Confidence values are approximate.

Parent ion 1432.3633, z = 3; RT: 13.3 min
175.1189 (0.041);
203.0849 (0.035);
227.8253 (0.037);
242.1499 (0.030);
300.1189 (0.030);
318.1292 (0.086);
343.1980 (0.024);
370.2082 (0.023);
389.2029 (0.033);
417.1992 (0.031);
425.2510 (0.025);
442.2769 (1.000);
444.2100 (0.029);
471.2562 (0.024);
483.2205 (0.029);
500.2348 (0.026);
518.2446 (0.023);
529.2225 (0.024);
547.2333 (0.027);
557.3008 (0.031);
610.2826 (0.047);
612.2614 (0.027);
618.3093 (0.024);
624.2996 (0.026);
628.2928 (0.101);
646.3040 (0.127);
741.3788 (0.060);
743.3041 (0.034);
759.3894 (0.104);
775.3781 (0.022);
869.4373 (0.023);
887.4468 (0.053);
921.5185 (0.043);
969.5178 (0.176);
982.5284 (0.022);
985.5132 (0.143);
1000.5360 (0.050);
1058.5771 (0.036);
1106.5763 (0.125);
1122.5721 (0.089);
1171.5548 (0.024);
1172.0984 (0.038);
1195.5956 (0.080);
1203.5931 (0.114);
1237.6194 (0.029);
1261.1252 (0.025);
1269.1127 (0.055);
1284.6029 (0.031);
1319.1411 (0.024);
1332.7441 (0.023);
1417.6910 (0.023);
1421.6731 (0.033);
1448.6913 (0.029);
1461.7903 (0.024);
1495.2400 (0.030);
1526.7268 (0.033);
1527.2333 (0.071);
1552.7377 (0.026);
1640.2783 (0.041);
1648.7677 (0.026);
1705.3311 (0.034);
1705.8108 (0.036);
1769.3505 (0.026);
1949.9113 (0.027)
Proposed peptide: TTDVTGAIQLQDGVEMVMPGDNVEM[+15.9949]SVELIHPIAMDPGLR
ID confidence: 0.45
Other contenders: TTDVTGAIQLQDGVEMVM[+15.9949]PGDNVEMSVELIHPIAMDPGLR (confidence 0.30); TTDVTGAIQLQDGVEMVMPGDNVEMSVELIHPIAM[+15.9949]DPGLR (confidence 0.10); TTDVTGAIQLQDGVEM[+15.9949]VMPGDNVEMSVELIHPIAMDPGLR (confidence 0.05)
Too few site-determining ions to place the modification firmly.
Neutral mass: 4294.068 Da
Peaks accounted for for the leading candidate: y1 (175.12), AM internal (203.08), IQ internal (242.15), b3-H2O (300.12), b3 (318.13), TGAI internal (343.20), QLQ internal (370.21), a4 (389.20), b4 (417.20), y4-NH3 (425.25), y4 (442.28), PGDNV internal (483.22), b5-H2O (500.23), b5 (518.24), y5 (557.30), PGDNVE internal (612.26), a7 (618.31), b7-H2O (628.29), b7 (646.30), b8-H2O (741.38), b8 (759.39), b9-H2O (869.44), b9 (887.45), y9 (969.52), b10-H2O (982.53), b10 (1000.54), y10 (1106.58), y22(2+) (1203.59), y23(2+) (1269.11), y12 (1332.74), y26(2+) (1448.69), y13 (1461.79), y28(2+) (1526.73), y28(2+) iso1 (1527.23)

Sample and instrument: The proteins had been digested by trypsin. Spectrometer: Orbitrap Exploris 240.